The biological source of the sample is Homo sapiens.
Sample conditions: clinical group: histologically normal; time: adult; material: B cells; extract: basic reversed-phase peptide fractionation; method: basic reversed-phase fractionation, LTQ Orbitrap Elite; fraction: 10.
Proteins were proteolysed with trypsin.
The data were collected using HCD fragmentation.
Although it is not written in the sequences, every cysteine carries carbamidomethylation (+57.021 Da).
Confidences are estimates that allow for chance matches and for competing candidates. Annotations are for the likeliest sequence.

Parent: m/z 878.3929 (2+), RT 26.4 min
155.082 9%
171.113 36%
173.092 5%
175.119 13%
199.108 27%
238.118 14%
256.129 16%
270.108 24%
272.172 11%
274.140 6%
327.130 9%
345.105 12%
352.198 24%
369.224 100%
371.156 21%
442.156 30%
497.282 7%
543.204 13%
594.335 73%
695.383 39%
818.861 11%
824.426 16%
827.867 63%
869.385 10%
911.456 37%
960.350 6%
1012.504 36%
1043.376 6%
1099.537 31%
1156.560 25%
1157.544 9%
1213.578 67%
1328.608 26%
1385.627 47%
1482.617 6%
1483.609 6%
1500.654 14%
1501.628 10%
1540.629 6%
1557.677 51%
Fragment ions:
175.119,y1 +R
272.172,y2 +P
369.224,y3 +P
497.282,y4 +Q
594.335,y5 +P
695.383,y6 +T
824.426,y7 +E
911.456,y8 +S
1012.504,y9 +T
1099.537,y10 +S
1156.560,y11 +G
1213.578,y12 +G
1328.608,y13 +D
1385.627,y14 +G
1500.654,y15 +N(+0.98)
1557.677,y16 +G
827.867,y17++ +P
199.108,b2 +TP
256.129,b3 +G
371.156,b4 +N(+0.98)
543.204,b6 +GD
352.198,y3-NH3
818.861,y17-H2O++
238.118,b3-H2O
171.113,a2
869.385,prec-H2O++
155.082,internal-PG
270.108,internal-PGN(+0.98)
327.130,internal-PGN(+0.98)G
345.105,internal-GN(+0.98)GD
442.156,internal-PGN(+0.98)GD
Putative peptide: TPGN(+0.98)GDGGSTSETPQPPR [confident]
Elemental formula: C70H110N22O31; Calculated monoisotopic mass: 1754.7707 Da; Intensity explained: 94%; Source protein: Mortality factor 4-like protein 1 (MORF4L1, Q9UBU8); Organism: Homo sapiens; Order not fixed by the main ion series: none